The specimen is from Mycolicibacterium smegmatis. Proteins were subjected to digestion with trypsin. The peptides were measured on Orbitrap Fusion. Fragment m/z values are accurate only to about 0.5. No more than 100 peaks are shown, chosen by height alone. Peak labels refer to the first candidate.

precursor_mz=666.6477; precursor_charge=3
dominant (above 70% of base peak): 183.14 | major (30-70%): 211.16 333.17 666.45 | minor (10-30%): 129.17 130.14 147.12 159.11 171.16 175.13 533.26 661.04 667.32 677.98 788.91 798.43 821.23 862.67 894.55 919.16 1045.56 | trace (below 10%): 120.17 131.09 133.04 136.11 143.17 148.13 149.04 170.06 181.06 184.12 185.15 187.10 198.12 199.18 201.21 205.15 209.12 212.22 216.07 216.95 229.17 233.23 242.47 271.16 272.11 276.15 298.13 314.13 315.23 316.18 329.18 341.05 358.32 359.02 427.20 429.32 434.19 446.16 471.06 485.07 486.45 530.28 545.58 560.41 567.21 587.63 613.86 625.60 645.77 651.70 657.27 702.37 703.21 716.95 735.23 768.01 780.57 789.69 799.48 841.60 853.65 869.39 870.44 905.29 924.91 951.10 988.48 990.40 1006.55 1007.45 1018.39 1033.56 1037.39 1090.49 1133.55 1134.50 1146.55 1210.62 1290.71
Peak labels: 183.14 (a2); 211.16 (b2); 333.17 (y2); 894.55 (y16^2); 129.17 (y1-H2O); 159.11 (Imm-W); 147.12 (y1); 821.23 (y15^2); 798.43 (y6); 533.26 (y4); 677.98 (y12^2); 768.01 (b15-H2O^2); 735.23 (y13^2); 316.18 (y2-NH3); 869.39 (y7); 1006.55 (y8); 988.48 (y8-H2O); 530.28 (b5); 358.32 (b3); 1007.45 (y8 M+1); 120.17 (Imm-F); 951.10 (y17^2); 1210.62 (y10)
Match: PLFGDNGSGM(ox)HAHQSLWK
Confidence: firm, 99%
Modifications: oxidation on M10
Chemical formula: C88H128N26O26S
Calculated monoisotopic mass: 1996.9214 Da
Matched intensity: 39%
Cleavages seen: 12 of 17
Protein: Glutamine synthetase (glnA, A0R079)
Residues: 266-283
Order not shown by the fragments: G4-D5, G7-S8, G9-M10, H13-Q14, S15-L16